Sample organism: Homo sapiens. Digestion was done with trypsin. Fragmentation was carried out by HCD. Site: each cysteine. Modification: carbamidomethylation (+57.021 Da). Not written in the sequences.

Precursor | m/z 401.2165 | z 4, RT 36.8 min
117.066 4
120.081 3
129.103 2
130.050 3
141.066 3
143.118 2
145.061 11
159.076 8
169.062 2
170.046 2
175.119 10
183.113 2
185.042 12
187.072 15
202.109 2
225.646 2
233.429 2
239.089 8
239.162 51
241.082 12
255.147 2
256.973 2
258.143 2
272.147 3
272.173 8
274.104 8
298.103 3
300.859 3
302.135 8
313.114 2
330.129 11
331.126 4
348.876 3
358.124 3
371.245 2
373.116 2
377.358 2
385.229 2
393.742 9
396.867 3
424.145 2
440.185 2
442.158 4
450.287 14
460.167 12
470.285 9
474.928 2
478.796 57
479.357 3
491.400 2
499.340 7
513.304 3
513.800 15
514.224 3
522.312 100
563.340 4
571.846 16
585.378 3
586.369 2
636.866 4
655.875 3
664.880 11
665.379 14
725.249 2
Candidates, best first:
1. SGEGEVSGLMRKVPR | 99%
Modified residues: none | Chemical formula: C66H116N22O22S | Calculated mass: 1600.8355 Da | Intensity explained: 68% | Backbone bonds with an ion: 12 of 14 | Protein's organism: Homo sapiens | Order taken from the database: S1-G2, M10-R11
What each peak is:
117.066 4 a(2)
120.081 3 n/a
129.103 2 n/a
130.050 3 n/a
141.066 3 n/a
143.118 2 n/a
145.061 11 b(2)
159.076 8 internal-GE-CO
169.062 2 internal-GE-H2O
170.046 2 n/a
175.119 10 y(1)
183.113 2 n/a
185.042 12 n/a
187.072 15 internal-GE
202.109 2 n/a
225.646 2 n/a
233.429 2 n/a
239.089 8 n/a
239.162 51 n/a
241.082 12 n/a
255.147 2 y(2)-NH3
256.973 2 n/a
258.143 2 internal-SGL
272.147 3 n/a
272.173 8 y(2)
274.104 8 b(3)
298.103 3 n/a
300.859 3 n/a
302.135 8 n/a
313.114 2 b(4)-H2O
330.129 11 n/a
331.126 4 b(4)
348.876 3 n/a
358.124 3 n/a
371.245 2 y(3)
373.116 2 n/a
377.358 2 n/a
385.229 2 y(6)-NH3^2
393.742 9 y(6)^2
396.867 3 n/a
424.145 2 n/a
440.185 2 n/a
442.158 4 b(5)-H2O
450.287 14 y(7)^2
460.167 12 b(5)
470.285 9 y(8)-NH3^2
474.928 2 n/a
478.796 57 y(8)^2
479.357 3 n/a
491.400 2 n/a
499.340 7 y(4)
513.304 3 y(9)-H2O^2
513.800 15 y(9)-NH3^2
514.224 3 n/a
522.312 100 y(9)^2
563.340 4 y(10)-NH3^2
571.846 16 y(10)^2
585.378 3 n/a
586.369 2 n/a
636.866 4 n/a
655.875 3 y(12)-H2O^2
664.880 11 y(12)^2
665.379 14 y(12)^2 iso1
725.249 2 n/a